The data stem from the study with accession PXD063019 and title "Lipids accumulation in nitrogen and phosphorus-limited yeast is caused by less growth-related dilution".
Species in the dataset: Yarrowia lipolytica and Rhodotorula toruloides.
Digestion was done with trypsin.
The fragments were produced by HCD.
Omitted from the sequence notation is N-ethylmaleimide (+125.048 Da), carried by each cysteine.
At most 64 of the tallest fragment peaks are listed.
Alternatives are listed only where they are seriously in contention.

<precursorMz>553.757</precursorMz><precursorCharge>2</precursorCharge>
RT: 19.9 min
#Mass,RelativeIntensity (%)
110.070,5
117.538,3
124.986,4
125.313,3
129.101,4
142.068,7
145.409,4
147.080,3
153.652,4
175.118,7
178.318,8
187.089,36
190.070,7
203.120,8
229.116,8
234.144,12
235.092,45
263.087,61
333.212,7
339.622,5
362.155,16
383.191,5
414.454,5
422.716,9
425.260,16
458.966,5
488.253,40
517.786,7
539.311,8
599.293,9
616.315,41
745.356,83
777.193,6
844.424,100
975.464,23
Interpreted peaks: y1 = 175.118 | y4 = 488.253 | y5 = 616.315 | y6 = 745.356 | y7 = 844.424 | y7²⁺ = 422.716 | y8 = 975.464 | b2 = 263.087 | b3 = 362.155 | y5-NH3 = 599.293 | a2 = 235.092 | VE internal = 229.116
Best candidate: MMVEQGQQR
Posterior probability: 0.99
Modified residues: none
Calculated mass: 1105.5008 Da
Share of listed intensity explained: 72%
Cleavages seen: 6 of 8
Precursor neutral mass: 1105.499 Da